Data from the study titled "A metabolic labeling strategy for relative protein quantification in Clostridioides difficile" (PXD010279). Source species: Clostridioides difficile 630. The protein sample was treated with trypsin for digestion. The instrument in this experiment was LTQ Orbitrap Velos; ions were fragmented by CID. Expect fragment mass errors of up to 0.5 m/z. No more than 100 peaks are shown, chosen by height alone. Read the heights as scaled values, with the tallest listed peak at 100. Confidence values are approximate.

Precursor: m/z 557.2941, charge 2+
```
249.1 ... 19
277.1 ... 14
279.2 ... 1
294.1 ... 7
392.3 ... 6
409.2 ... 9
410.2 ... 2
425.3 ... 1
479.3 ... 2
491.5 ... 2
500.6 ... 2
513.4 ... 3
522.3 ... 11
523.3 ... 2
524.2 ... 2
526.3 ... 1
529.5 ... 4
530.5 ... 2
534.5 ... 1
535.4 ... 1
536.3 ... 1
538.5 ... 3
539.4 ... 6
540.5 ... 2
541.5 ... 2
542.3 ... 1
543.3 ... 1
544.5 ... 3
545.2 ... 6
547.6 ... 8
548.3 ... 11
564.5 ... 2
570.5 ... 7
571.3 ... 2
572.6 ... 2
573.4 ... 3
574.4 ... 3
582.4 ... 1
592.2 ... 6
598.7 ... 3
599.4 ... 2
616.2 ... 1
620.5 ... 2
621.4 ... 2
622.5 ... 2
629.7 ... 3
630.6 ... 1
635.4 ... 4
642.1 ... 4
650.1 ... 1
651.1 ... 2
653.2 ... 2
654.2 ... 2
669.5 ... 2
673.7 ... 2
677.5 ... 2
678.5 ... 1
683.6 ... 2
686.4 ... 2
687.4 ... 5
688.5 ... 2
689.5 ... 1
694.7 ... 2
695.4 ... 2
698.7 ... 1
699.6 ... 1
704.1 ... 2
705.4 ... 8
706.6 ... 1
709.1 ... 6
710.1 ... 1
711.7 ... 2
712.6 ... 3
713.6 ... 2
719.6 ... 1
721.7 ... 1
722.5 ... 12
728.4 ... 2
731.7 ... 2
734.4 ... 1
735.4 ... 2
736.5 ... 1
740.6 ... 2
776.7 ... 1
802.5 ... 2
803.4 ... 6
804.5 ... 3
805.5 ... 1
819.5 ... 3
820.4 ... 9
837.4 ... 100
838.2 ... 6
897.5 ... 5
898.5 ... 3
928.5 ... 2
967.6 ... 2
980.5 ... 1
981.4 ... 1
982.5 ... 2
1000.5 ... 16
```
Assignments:
249.1	a2
277.1	b2
294.1	y2
409.2	y3
410.2	y3 isotope
479.3	b4
522.3	y4
523.3	y4 isotope
548.3	prec-H2O++
592.2	b5
635.4	y5
687.4	b6-H2O
688.5	b6-H2O isotope
722.5	y6
819.5	y7-H2O
820.4	b7
837.4	y7
1000.5	y8
Plausible peptides:
1. IYDSLLDFK | 0.99
Modifications: none | Precursor mass error: -1.6 ppm | Explained intensity: 55% | Cleavages seen: 7 of 8 | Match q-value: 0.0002 | Protein match: 3-dehydroquinate synthase (aroB, Q187E4) | Protein positions: 86-94 | Order not fixed by the main ion series: F8-K9